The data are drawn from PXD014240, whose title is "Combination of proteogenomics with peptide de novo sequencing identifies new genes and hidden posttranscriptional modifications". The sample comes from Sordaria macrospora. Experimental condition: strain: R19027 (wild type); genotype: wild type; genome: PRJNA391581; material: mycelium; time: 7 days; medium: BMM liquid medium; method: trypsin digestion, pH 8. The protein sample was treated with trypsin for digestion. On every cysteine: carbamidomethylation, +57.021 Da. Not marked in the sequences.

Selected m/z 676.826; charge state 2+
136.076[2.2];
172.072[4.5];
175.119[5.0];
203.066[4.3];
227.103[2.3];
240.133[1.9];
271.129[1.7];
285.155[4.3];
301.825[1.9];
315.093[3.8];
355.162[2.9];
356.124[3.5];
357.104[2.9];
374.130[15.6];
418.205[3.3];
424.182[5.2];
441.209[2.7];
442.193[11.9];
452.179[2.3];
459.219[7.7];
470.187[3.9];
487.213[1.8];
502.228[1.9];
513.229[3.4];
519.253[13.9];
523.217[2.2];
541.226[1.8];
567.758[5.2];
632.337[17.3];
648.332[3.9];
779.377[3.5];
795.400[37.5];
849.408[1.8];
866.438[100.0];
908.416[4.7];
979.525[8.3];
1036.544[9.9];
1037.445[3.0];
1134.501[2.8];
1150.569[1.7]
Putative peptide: SDNGIAYITNER
Conf.: very high, 99%
Modifications: none; Monoisotopic mass: 1351.6368 Da; Explained intensity: 79%; Cleavages seen: 9 of 11; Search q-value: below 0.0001; Organism: Sordaria macrospora; Measured neutral mass: 1351.637 Da; Order taken from the database: S1-D2, N10-E11
Peak identities:
136.076[2.2] "Y immonium";
172.072[4.5] "int. NG";
175.119[5.0] "y1";
203.066[4.3] "b2";
227.103[2.3] "none";
240.133[1.9] "none";
271.129[1.7] "none";
285.155[4.3] "int. NGI";
301.825[1.9] "none";
315.093[3.8] "none";
355.162[2.9] "none";
356.124[3.5] "b4-H2O";
357.104[2.9] "b4-NH3";
374.130[15.6] "b4";
418.205[3.3] "y3";
424.182[5.2] "none";
441.209[2.7] "none";
442.193[11.9] "none";
452.179[2.3] "none";
459.219[7.7] "a5";
470.187[3.9] "b5-NH3";
487.213[1.8] "b5";
502.228[1.9] "y4-NH3";
513.229[3.4] "none";
519.253[13.9] "y4";
523.217[2.2] "none";
541.226[1.8] "b6-NH3";
567.758[5.2] "none";
632.337[17.3] "y5";
648.332[3.9] "none";
779.377[3.5] "none";
795.400[37.5] "y6";
849.408[1.8] "y7-NH3";
866.438[100.0] "y7";
908.416[4.7] "none";
979.525[8.3] "y8";
1036.544[9.9] "y9";
1037.445[3.0] "none";
1134.501[2.8] "none";
1150.569[1.7] "none"